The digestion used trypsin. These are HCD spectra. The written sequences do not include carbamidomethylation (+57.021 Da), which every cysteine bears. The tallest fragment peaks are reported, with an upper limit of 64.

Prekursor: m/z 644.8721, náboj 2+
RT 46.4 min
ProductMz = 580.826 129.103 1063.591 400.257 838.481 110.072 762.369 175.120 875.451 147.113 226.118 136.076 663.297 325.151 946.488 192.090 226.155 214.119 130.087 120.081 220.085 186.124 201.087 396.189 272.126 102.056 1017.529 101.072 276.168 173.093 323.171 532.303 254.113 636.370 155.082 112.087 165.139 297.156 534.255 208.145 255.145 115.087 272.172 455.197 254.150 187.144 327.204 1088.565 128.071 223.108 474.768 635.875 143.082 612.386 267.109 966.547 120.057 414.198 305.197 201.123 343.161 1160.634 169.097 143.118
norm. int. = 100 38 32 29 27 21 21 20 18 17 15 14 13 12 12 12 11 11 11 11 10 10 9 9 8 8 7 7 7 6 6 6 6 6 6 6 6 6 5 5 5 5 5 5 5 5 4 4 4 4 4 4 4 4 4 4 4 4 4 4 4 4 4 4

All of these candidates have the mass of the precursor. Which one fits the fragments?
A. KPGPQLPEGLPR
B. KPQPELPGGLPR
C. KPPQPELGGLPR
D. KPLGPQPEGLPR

The answer is C.

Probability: 99%
Identified fragments: imm. Q = 101.072 | imm. E = 102.056 | imm. R-NH3 = 112.087 | y1 = 175.120 | b2-H2O = 208.145 | b2 = 226.155 | y2-NH3 = 255.145 | y2 = 272.172 | b3-H2O = 305.197 | int PPQ = 323.171 | y9-H2O 2+ = 474.768 | y10 2+ = 532.303 | y11 2+ = 580.826 | y6 = 612.386 | precursor-H2O 2+ = 635.875 | y8 = 838.481 | y9 = 966.547 | y10 = 1063.591 | y11 = 1160.634
Probable second peptide in the scan: EAAAALVEEETR (2+, m/z 644.82): b2 = 201.087 | b3 = 272.126 | y2 = 276.168 | b4 = 343.161 | b5 = 414.198 | y4 = 534.255 | y5 = 663.297 | y6 = 762.369 | y7 = 875.451 | y8 = 946.488 | y9 = 1017.529 | y10 = 1088.565